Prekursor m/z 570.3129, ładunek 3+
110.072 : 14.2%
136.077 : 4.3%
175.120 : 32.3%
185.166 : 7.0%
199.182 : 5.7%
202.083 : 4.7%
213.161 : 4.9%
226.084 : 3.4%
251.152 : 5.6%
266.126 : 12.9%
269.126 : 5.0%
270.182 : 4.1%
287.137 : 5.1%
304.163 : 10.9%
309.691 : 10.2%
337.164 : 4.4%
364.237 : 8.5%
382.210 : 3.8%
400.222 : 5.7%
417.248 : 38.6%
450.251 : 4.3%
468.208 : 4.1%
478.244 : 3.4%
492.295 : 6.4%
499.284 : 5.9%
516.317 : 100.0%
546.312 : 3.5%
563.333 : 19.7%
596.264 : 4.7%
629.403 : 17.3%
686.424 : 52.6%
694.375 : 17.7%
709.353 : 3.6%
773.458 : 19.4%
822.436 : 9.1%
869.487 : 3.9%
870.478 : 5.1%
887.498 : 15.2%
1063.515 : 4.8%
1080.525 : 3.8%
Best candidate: LLHQAMQNSGIVLER
Confidence: firm
Calculated mass: 1707.9090 Da
Mass error: +4.6 ppm
Protein match: Transcription factor E4F1 (E4F1, Q66K89)
Stretches of unproven order: L1-H3
Peak labels:
175.120 → y1
304.163 → y2
417.248 → y3
516.317 → y4
629.403 → y5
686.424 → y6
773.458 → y7
887.498 → y8
364.237 → b3
492.295 → b4
563.333 → b5
694.375 → b6
822.436 → b7
1080.525 → b10
287.137 → y2-NH3
400.222 → y3-NH3
869.487 → y8-H2O
870.478 → y8-NH3
546.312 → b5-NH3
1063.515 → b10-NH3
199.182 → a2
185.166 → internal-IV-CO
202.083 → internal-NS
213.161 → internal-IV
251.152 → internal-LH
266.126 → internal-HQ
270.182 → internal-GIV
337.164 → internal-HQA
450.251 → internal-LHQA
468.208 → internal-HQAM
110.072 → H immonium

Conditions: The sample was taken from Homo sapiens. The method of fragmentation was HCD.